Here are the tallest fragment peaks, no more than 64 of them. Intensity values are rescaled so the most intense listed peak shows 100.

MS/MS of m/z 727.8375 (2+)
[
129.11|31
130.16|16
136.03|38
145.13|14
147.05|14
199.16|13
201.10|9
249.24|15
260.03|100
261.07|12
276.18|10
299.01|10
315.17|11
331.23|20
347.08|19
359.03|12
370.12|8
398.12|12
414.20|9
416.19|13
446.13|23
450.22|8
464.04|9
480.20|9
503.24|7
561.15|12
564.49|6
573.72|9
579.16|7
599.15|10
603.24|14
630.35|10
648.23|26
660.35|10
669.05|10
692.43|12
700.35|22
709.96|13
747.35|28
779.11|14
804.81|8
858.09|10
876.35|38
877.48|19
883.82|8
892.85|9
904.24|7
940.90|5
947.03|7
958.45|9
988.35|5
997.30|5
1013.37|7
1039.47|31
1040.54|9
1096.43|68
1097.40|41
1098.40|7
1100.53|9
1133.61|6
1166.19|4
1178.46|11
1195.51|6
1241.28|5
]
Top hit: SGDVGYEVSDVAEK, probability 99%
Molecular formula: C61H95N15O26
Calculated monoisotopic mass: 1453.6573 Da
Share of listed intensity explained: 60%
Bonds covered: 11 of 13
Residues whose order the peaks leave open: S1-G2, S9-D10
Annotation: b3+ 260.03; y10+ 1096.43; y10+ iso1 1097.40; y8+ 876.35; immonium Y 136.03; y1-H2O+ 129.11; y9+ 1039.47; y7+ 747.35; y6+ 648.23; y4+ 446.13; y3+ 347.08; y8+ iso1 877.48; y1+ 147.05; b2+ 145.13; b5+ 416.19; b4+ 359.03; b6-H2O+ or y5+ 561.15; b5-H2O+ 398.12; y11-NH3+ 1178.46; y2+ 276.18; y9+ iso1 1040.54; b6+ 579.16; y11+ 1195.51

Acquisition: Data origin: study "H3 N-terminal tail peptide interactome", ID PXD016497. The sample was obtained from Xenopus laevis. Experimental condition: material: egg extract; extract: biotinylated H3.3 N-terminal tail peptide pull-down, streptavidin beads. The protein sample was treated with trypsin for digestion. How were the spectra acquired? On Orbitrap Fusion, using HCD. MS2 resolution: low (0.5 m/z tolerance).